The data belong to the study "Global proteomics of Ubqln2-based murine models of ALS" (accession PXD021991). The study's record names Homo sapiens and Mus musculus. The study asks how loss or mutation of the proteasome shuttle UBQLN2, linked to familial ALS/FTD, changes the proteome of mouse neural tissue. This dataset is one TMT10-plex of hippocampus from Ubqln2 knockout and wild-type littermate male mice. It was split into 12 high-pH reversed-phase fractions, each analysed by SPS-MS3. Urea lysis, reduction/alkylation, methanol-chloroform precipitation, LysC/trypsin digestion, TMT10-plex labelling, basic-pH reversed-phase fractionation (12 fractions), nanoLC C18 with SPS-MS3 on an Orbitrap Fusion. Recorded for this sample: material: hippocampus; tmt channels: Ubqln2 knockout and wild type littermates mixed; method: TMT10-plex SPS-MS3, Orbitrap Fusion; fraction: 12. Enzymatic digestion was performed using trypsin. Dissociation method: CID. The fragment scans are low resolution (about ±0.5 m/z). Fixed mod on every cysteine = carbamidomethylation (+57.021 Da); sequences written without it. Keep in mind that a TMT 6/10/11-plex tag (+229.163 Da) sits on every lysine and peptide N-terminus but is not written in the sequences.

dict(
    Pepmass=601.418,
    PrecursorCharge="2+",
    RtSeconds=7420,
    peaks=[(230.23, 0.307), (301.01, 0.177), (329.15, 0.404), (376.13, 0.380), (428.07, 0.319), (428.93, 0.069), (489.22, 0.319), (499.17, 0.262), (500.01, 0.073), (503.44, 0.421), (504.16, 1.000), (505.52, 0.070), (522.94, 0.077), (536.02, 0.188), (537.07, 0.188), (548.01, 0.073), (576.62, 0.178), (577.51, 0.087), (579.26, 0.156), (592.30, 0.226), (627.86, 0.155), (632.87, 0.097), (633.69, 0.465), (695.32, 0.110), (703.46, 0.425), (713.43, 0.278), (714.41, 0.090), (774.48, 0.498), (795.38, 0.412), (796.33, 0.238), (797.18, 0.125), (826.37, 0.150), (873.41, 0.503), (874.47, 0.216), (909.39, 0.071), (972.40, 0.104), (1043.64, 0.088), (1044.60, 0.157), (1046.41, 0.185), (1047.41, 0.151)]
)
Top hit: VVATLLK (prob. 0.90)
Modifications: only the fixed ones; Formula: C51[13C]8H106N10[15N]2O13; Calculated mass: 1200.8211 Da; Bond coverage: 5 of 6; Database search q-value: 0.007
Assignments: 873.41 = y6, 774.48 = y5, 703.46 = y4, 329.15 = b1, 376.13 = y1, 428.07 = b2, 489.22 = y2, 713.43 = b5, 499.17 = b3, 592.30 = parent-H2O^2, 874.47 = y6 M+1, 301.01 = a1, 826.37 = b6, 695.32 = b5-H2O, 714.41 = b5 M+1, 500.01 = b3 M+1, 428.93 = b2 M+1